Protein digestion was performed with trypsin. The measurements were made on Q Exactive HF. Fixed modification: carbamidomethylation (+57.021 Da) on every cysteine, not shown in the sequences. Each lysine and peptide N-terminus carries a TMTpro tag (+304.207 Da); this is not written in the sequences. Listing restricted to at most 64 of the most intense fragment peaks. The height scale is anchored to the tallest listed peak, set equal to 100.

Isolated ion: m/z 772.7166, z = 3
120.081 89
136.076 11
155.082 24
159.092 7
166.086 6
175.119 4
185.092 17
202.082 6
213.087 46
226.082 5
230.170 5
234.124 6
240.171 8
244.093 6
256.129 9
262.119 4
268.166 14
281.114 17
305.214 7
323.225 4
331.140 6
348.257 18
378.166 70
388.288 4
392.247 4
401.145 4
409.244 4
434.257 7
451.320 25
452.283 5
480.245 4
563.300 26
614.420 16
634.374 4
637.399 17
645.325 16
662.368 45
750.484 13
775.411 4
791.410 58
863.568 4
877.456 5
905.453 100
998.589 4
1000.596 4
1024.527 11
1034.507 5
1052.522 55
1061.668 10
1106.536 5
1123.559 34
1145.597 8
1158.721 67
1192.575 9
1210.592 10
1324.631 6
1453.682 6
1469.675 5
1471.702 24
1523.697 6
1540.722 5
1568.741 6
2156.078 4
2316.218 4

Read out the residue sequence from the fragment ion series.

The precursor has m/z 772.7166 and charge 3+, which gives a neutral mass of 2315.128 Da.

y series read C-terminus first; origin at water plus a proton (19.018):
y1 166.086: +147.068 = F
y2 281.114: +115.028 = D
y3 378.166: +97.052 = P
y 645.325: +267.159 = a gap of unknown composition
Difference between MH+ and the last y ion: 1670.81 = a gap of unknown composition

b ions read from the N-terminal end; the starting point is a proton (1.007):
b1 434.257: +433.250 = E with the terminal +304.21
b2 563.300: +129.043 = E
b3 662.368: +99.068 = V
b4 791.410: +129.042 = E
b5 905.453: +114.043 = N
b6 1052.522: +147.069 = F
b7 1123.559: +71.037 = A
b8 1210.592: +87.033 = S
b9 1324.631: +114.039 = N
b10 1471.702: +147.071 = F

Across the two ladders, b 1471.702 to the complement of y 645.325: 200.12 = a gap that may be L/I + S, or T + V (this step gives no order)

From these steps alone: EEVENFASNF<200.12><267.159>PDF.

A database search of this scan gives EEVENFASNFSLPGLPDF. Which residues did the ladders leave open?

200.12: SL, 200.116 by calculation
267.159: PGL, 267.158 by calculation
The peptide's calculated mass is 2315.128 Da.

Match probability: 0.99
Peak identities: 905.453 -> b5, 120.081 -> imm(F), 378.166 -> y3, 791.410 -> b4, 1052.522 -> b6, 213.087 -> PD internal, 662.368 -> b3, 1123.559 -> b7, 563.300 -> b2, 1471.702 -> b10, 155.082 -> PG internal, 185.092 -> PD-28 internal, 281.114 -> y2, 645.325 -> y6, 268.166 -> LPG internal, 1024.527 -> a6, 1210.592 -> b8, 1192.575 -> b8-18, 434.257 -> b1, 305.214 -> whole tag, 234.124 -> NF-28 internal, 202.082 -> SN internal, 244.093 -> EN internal, 1324.631 -> b9, 1453.682 -> b10-18, 166.086 -> y1, 1034.507 -> b6-18, 877.456 -> a5, 226.082 -> EN-18 internal, 1540.722 -> b11-18, 634.374 -> a3, 480.245 -> PGLPD internal, 262.119 -> NF internal